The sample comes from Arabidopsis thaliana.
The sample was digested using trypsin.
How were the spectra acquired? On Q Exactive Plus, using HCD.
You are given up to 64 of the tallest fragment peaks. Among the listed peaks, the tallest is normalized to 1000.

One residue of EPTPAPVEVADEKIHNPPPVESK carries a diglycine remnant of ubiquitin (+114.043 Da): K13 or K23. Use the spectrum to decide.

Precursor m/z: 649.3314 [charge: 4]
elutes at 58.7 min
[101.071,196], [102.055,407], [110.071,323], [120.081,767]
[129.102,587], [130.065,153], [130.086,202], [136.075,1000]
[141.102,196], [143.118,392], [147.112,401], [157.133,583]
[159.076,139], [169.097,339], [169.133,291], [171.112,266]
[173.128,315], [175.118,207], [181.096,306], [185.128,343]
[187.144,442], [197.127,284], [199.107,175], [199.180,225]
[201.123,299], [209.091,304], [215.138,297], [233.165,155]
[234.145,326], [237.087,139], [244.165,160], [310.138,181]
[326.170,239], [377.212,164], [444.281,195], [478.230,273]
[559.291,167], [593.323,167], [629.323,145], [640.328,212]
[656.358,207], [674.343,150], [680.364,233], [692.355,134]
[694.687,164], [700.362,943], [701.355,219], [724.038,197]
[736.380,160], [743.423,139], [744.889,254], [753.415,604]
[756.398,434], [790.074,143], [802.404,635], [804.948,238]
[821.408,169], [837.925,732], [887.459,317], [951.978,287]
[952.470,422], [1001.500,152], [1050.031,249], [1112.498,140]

With the modification on K13 there is a fit to y1 at 147.112, y2 at 234.145 and y7 at 753.415; with it on K23 there is not. The position is K13, as in EPTPAPVEVADEK[GG]IHNPPPVESK.

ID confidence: 0.99
Peak assignments: 102.055 [a1]; 110.071 [H immonium]; 129.102 [y1-H2O]; 130.086 [y1-NH3]; 141.102 [int(PA-CO)]; 143.118 [int(VA-CO)]; 147.112 [y1]; 169.097 [int(PA)]; 169.133 [int(PV-CO)]; 171.112 [int(VA)]; 197.127 [int(PV)]; 199.107 [a2]; 209.091 [b2-H2O]; 234.145 [y2]; 310.138 [b3-H2O]; 326.170 [int(PVE)]; 377.212 [y7++]; 478.230 [b5-H2O]; 656.358 [y6]; 674.343 [b7-H2O]; 680.364 [y11++]; 692.355 [b7]; 700.362 [y18+++]; 724.038 [y19+++]; 736.380 [y7-NH3]; 744.889 [y12++]; 753.415 [y7]; 756.398 [y20+++]; 790.074 [y21+++]; 802.404 [y13++]; 821.408 [b8]; 837.925 [y14++]; 887.459 [y15++]; 951.978 [y16++]; 1001.500 [y17++]; 1050.031 [y18++]